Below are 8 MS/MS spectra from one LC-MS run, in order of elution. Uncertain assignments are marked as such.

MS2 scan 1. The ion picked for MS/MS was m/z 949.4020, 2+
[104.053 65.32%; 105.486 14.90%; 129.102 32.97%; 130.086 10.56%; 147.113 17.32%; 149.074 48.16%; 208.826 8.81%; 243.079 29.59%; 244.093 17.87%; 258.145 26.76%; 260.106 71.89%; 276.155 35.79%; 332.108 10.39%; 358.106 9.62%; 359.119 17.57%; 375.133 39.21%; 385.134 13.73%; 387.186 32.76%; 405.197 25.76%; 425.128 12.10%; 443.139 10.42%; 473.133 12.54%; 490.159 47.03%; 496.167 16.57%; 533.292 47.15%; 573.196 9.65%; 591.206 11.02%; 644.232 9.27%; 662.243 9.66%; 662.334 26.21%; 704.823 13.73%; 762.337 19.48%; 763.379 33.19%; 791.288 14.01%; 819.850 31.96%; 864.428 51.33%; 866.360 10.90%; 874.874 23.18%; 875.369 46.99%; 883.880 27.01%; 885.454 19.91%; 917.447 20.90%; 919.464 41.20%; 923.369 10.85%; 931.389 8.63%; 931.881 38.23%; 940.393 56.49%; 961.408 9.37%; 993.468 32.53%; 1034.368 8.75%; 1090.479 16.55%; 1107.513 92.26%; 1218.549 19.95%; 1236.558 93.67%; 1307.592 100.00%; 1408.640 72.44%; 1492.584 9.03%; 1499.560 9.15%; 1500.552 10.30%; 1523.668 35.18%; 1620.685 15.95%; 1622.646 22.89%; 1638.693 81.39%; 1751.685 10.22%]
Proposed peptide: MQN(+0.98)DTAENETTEKEEK (99%)
Labelled peaks: y11 = 1307.592, y10 = 1236.558, y9 = 1107.513, y14 = 1638.693, y12 = 1408.640, b2 = 260.106, immonium M = 104.053, precursor-18^2 = 940.393, y7 = 864.428, y4 = 533.292, b4 = 490.159, y15-17^2 = 875.369, b3 = 375.133, y2 = 276.155, y13 = 1523.668, y6 = 763.379, y1-18 = 129.102, y3-18 = 387.186, y8 = 993.468, y14^2 = 819.850, b2-17 = 243.079, y15^2 = 883.880, y2-18 = 258.145, y5 = 662.334, y3 = 405.197, y15-18^2 = 874.874, b14 = 1622.646, y10-18 = 1218.549, y13^2 = 762.337, int QN(+0.98) = 244.093, int QN(+0.98)D = 359.119, y1 = 147.113, y9-17 = 1090.479, y14-18 = 1620.685, b7 = 791.288, y12^2 = 704.823, b4-17 = 473.133, b5 = 591.206, y1-17 = 130.086, int N(+0.98)DT = 332.108, b15 = 1751.685, b6 = 662.243, b5-18 = 573.196, b3-17 = 358.106, b6-18 = 644.232, b9 = 1034.368

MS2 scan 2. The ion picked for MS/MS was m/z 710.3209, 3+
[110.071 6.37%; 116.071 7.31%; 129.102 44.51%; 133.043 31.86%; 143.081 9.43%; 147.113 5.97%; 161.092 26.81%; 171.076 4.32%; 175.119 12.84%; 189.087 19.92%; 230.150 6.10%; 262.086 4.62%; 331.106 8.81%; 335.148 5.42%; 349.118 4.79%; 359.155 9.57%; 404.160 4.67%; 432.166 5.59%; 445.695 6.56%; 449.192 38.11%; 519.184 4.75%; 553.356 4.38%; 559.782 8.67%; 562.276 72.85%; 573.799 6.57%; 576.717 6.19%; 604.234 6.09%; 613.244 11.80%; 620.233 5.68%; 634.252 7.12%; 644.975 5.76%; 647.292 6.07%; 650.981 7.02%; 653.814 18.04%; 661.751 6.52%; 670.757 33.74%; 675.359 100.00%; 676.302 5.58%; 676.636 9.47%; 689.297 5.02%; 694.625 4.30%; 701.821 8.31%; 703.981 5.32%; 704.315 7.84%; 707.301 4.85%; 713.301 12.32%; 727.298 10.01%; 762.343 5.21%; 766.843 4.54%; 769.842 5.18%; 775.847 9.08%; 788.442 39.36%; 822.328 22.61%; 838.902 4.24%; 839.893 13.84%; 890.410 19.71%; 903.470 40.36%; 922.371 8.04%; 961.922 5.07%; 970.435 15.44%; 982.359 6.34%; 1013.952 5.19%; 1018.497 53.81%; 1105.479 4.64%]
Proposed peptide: TSC(+57.02)TKEDC(+57.02)KDDILINC(+57.02)R via the M+1 peak (99%)
Labelled peaks: y5 = 675.359, y4 = 562.276, y8 = 1018.497, y7 = 903.470, y6 = 788.442, y3 = 449.192, b11^2 = 670.757, immonium C(cam) = 133.043, a2 = 161.092, b7 = 822.328, b2 = 189.087, y10^2 = 653.814, y15^2 = 970.435, y13^2 = 839.893, y1 = 175.119, b10^2 = 613.244, b12^2 = 727.298, int KDD = 359.155, y16^3 iso1 = 676.636, y12^2 = 775.847, b3-18 = 331.106, precursor-17^3 = 704.315, y9^2 = 573.799, b11-18^2 = 661.751, b8 = 982.359, int TK = 230.150, b10-18^2 = 604.234, y15^3 = 647.292, y3-17 = 432.166, y16^3 = 676.302, y2 = 335.148, precursor-18^3 = 703.981, y16^2 = 1013.952, y15-17^2 = 961.922, b6-18 = 689.297, b6 = 707.301, b3 = 349.118, int DC(+57.02)KD = 519.184, int DC(+57.02)K = 404.160, int C(+57.02)T = 262.086, y12-18^2 = 766.843, b2-18 = 171.076

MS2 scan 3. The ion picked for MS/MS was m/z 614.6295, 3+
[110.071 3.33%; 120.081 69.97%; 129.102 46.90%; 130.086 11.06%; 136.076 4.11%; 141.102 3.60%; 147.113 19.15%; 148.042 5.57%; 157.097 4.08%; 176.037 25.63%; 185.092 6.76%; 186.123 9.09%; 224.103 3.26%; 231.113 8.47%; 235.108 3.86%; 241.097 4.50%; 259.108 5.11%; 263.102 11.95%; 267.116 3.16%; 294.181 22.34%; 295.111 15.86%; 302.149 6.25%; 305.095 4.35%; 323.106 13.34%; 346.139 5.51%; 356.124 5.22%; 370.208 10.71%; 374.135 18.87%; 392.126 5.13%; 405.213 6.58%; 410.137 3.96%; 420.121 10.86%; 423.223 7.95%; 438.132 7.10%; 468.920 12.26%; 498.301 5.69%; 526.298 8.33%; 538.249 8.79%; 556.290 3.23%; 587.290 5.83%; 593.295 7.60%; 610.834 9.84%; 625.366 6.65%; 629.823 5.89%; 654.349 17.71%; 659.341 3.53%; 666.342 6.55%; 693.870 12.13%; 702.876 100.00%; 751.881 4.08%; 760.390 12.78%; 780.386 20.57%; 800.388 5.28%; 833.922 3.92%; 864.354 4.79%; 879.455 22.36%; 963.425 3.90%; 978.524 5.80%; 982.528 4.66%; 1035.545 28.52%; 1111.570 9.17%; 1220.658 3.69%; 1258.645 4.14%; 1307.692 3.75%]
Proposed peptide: (+27.99)-M(+15.99)FDPSGKGVVNKDEFK (90%)
Labelled peaks: y13^2 = 702.876, immonium F = 120.081, y1-18 = 129.102, y9 = 1035.545, b1 = 176.037, y7 = 879.455, y2 = 294.181, y6 = 780.386, y1 = 147.113, b3-64 = 374.135, y12^2 = 654.349, a2 = 295.111, b2 = 323.106, y14^2 = 760.390, y13^3 = 468.920, y13-18^2 = 693.870, int FD = 263.102, y1-17 = 130.086, b3-18 = 420.121, int PSGK = 370.208, y11^2 = 610.834, int GK = 186.123, y4 = 538.249, int PSGKGV = 526.298, y3 = 423.223, precursor-64^3 = 593.295, b3 = 438.132, int PS = 185.092, y3-18 = 405.213, y5 = 666.342, y8 = 978.524, a1 = 148.042, b2-64 = 259.108, b8 = 864.354, b2-18 = 305.095, int GV = 157.097, y14-17^2 = 751.881, a3 = 410.137, y15^2 = 833.922, b9 = 963.425, int FD-28 = 235.108, y12 = 1307.692, y11 = 1220.658

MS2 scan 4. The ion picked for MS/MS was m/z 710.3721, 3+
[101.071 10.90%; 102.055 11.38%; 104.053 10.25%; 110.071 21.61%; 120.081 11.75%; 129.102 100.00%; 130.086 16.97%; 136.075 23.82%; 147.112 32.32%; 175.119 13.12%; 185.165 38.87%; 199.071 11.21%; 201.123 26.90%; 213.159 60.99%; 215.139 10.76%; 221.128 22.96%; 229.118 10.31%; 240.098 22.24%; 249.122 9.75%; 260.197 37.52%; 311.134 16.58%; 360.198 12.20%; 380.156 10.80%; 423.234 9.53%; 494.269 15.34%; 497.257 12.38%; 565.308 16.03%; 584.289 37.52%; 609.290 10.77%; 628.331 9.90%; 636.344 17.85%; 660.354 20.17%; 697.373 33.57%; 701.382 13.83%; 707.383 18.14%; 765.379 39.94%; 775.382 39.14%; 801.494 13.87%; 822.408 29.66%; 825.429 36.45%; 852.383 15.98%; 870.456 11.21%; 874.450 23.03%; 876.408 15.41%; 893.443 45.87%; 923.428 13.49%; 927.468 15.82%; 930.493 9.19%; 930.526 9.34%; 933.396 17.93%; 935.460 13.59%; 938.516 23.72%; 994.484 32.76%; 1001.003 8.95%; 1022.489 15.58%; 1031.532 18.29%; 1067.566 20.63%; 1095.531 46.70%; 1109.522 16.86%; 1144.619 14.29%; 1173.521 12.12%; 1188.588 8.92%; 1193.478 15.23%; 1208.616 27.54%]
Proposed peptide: KFTGIKHEWQVN(+0.98)GLDDIK (90%)
Labelled peaks: y1-18 = 129.102, y7 = 775.382, y2 = 260.197, y1 = 147.112, y8 = 874.450, immonium H = 110.071, y6 = 660.354, y1-17 = 130.086, y16^2 = 927.468, b16^2 = 935.460, immonium F = 120.081, immonium E = 102.055, immonium Q = 101.071, b10^2 = 628.331, y17^2 = 1001.003, y10 = 1188.588

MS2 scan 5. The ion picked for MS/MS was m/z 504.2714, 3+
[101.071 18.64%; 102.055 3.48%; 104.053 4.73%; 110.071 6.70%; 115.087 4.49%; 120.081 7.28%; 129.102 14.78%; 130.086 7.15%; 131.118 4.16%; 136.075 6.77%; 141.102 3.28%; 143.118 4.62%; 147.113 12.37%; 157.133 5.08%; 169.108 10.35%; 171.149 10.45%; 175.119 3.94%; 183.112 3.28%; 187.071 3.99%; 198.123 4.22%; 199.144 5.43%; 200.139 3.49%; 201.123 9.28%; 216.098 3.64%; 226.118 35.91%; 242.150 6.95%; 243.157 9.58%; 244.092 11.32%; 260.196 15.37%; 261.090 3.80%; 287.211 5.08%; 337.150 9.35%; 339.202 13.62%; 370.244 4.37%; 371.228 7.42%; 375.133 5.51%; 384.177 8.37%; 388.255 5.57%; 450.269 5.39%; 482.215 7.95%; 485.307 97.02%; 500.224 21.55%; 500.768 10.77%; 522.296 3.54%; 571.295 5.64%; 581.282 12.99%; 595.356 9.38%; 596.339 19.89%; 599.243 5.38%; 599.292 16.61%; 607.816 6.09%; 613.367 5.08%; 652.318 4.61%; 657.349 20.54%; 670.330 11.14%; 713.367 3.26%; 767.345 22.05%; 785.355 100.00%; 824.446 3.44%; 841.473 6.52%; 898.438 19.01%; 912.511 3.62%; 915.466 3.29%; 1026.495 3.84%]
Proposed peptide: (+27.99)-RWEVADLQPQLK (85%); other (15%)
Labelled peaks: b6 = 785.355, y4 = 485.307, int QP = 226.118, b6-18 = 767.345, b3 = 500.224, y5-17 = 596.339, b7 = 898.438, immonium Q = 101.071, b4 = 599.292, y2 = 260.196, y1-18 = 129.102, int LQP = 339.202, b4-18 = 581.282, y1 = 147.113, b5 = 670.330, y4^2 = 243.157, b6-18^2 = 384.177, b3-18 = 482.215, y3-17 = 371.228, y1-17 = 130.086, int LQ = 242.150, y7 = 841.473, a4 = 571.295, y3 = 388.255, y5 = 613.367, b5-18 = 652.318, y3-18 = 370.244, int QP-28 = 198.123, int AD = 187.071, b8 = 1026.495, y8 = 912.511, immonium E = 102.055, y7-17 = 824.446

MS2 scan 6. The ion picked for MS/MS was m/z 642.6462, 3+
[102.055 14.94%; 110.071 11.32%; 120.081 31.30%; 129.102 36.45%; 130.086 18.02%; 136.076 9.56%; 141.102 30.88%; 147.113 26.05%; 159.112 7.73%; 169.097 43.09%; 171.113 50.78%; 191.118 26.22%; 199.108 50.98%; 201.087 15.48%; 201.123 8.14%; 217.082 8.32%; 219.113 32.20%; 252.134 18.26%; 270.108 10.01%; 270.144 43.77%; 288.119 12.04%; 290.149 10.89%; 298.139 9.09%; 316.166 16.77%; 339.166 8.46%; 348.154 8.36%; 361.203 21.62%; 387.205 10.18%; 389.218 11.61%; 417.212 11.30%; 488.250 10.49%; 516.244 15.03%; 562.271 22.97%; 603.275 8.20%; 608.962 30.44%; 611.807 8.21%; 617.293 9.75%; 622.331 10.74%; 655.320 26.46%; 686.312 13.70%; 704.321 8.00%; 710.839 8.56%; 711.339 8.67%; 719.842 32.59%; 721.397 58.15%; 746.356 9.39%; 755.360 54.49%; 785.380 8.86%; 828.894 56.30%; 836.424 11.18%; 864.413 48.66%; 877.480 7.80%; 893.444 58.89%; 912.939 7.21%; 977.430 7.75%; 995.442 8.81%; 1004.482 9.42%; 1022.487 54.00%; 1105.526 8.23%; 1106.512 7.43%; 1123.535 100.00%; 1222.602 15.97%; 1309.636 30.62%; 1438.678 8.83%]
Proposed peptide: TPAFAESVTEGDVRW(+3.99)EK (85%); other (15%)
Labelled peaks: y9 = 1123.535, y7 = 893.444, y5 = 721.397, y14^2 = 828.894, y13^2 = 755.360, y8 = 1022.487, b2 = 199.108, a2 = 171.113, y15^2 = 864.413, b3 = 270.144, int PA = 169.097, y1-18 = 129.102, y12^2 = 719.842, int AF = 219.113, immonium F = 120.081, int PA-28 = 141.102, y11 = 1309.636, y16^3 = 608.962, y11^2 = 655.320, int AF-28 = 191.118, y1 = 147.113, y9^2 = 562.271, y5^2 = 361.203, b3-18 = 252.134, y1-17 = 130.086, int PAF = 316.166, y10 = 1222.602, int AE = 201.087, int PAFAE = 516.244, immonium E = 102.055, b7-18 = 686.312, int AES = 288.119, a4 = 389.218, b4 = 417.212, y6 = 836.424, int AFA = 290.149, y4 = 622.331, b5 = 488.250, int PAFA = 387.205, int AES-18 = 270.108, b6 = 617.293, y8-18 = 1004.482, y13-18^2 = 746.356, b8-18 = 785.380, y12 = 1438.678, y12-18^2 iso1 = 711.339, y12-18^2 = 710.839, int FAE = 348.154, int ES = 217.082, y9-18 = 1105.526, y10^2 = 611.807, int PAFAES = 603.275, int VT = 201.123, b7 = 704.321, y9-17 = 1106.512, y16^2 = 912.939

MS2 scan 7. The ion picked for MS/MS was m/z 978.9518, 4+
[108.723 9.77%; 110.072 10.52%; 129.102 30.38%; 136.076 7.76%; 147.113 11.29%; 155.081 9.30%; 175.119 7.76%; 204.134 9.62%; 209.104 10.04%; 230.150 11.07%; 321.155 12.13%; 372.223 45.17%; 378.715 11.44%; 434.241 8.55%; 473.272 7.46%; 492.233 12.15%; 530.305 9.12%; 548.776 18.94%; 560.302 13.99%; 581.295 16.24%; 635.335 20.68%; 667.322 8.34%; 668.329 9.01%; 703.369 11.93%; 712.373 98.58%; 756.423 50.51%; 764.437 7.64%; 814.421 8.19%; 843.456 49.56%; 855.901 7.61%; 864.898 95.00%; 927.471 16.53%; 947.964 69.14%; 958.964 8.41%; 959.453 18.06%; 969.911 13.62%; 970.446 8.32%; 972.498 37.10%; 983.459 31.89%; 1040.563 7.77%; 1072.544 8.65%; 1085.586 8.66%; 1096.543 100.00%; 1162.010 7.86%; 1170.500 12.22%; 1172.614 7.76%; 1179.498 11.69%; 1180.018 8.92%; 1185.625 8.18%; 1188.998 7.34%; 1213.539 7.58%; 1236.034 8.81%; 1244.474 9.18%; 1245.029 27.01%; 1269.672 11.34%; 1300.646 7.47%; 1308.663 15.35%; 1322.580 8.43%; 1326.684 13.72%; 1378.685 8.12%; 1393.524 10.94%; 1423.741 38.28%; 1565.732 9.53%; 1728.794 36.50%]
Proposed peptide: KTHLC(+57.02)DVEIPGQGPM(+15.99)C(+57.02)ESNSTMPGPSLESPVSTPAGK via the M+1 peak (60%); KTHLC(+57.02)DVEIPGQGPMC(+57.02)ESNSTM(+15.99)PGPSLESPVSTPAGK via the M+1 peak (20%); KTHLC(+57.02)DVEIP(+15.99)GQGPMC(+57.02)ESNSTMPGPSLESPVSTPAGK via the M+1 peak (10%)
The site of the modification is ambiguous.
Labelled peaks (best match): b9 = 1096.543, y15^2 = 712.373, y8 = 756.423, y9 = 843.456, y4 = 372.223, y15 = 1423.741, y10 = 972.498, b8 = 983.459, y1-18 = 129.102, b22^2 = 1245.029, y13^2 = 635.335, b9^2 = 548.776, int PGPSLE = 581.295, y6 = 560.302, y14 = 1326.684, b21-18^2 = 1170.500, b8^2 = 492.233, y15-18^2 = 703.369, y8^2 = 378.715, y13 = 1269.672, y1 = 147.113, b2 = 230.150, immonium H = 110.072, y2 = 204.134, int PG = 155.081, b22-18^2 = 1236.034, y11 = 1085.586, y26-18^2 = 1322.580, b12 = 1378.685, y12 = 1172.614, y5 = 473.272

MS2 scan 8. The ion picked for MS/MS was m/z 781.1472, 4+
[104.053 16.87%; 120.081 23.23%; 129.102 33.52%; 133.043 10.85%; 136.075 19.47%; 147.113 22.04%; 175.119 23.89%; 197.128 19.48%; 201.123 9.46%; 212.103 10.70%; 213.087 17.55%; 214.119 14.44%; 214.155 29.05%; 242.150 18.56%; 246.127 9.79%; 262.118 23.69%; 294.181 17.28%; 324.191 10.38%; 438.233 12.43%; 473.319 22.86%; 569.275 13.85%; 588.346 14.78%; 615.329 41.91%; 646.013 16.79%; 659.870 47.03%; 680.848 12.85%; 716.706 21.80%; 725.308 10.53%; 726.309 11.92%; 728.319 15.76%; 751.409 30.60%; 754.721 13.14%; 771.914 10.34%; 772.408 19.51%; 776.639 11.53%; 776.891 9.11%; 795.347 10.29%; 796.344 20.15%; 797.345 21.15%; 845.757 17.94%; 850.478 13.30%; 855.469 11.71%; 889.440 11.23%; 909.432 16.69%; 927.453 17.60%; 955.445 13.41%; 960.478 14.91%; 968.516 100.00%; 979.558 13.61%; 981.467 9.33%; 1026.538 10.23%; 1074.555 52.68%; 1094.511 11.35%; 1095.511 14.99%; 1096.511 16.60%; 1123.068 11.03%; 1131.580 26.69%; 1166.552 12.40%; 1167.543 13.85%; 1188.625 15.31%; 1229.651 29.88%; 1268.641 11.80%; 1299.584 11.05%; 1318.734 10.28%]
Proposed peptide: QLVNMC(+57.02)INPDPEKRPDVTYVYDVAKR via the M+1 peak (99%)
Labelled peaks: y16^2 = 968.516, y18^2 = 1074.555, y6 = 751.409, a2 = 214.155, y19^2 = 1131.580, y1 = 175.119, y4 = 473.319, y18^3 = 716.706, immonium Y = 136.075, b2 = 242.150, y21^3 = 845.757, y23^3 = 927.453, int PD = 213.087, immonium M = 104.053, y16^3 = 646.013, b6-18 = 728.319, y24^3 = 960.478, y5 = 588.346, int VN = 214.119, b5-17 = 569.275, b8-18 = 955.445, y7 = 850.478, y19^3 = 754.721, b4-17 = 438.233, y14^2 = 855.469, precursor-17^4 = 776.639, y22^3 = 889.440, y19-17^2 = 1123.068, immonium C(cam) = 133.043, int NP = 212.103, b3-17 = 324.191, int VT = 201.123, precursor-17^4 iso1 = 776.891

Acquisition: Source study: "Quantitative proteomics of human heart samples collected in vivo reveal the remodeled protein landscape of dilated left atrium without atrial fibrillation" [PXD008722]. Source organism: Homo sapiens. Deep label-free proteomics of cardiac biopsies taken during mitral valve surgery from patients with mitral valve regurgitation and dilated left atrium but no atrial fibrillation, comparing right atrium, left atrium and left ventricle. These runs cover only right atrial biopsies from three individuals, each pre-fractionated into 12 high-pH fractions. Experimental condition: material: right atrium biopsy; clinical group: mitral valve regurgitation; fraction: 3. Enzymatic digestion was performed using trypsin. Tandem mass spectra were obtained on Q Exactive by means of HCD fragmentation.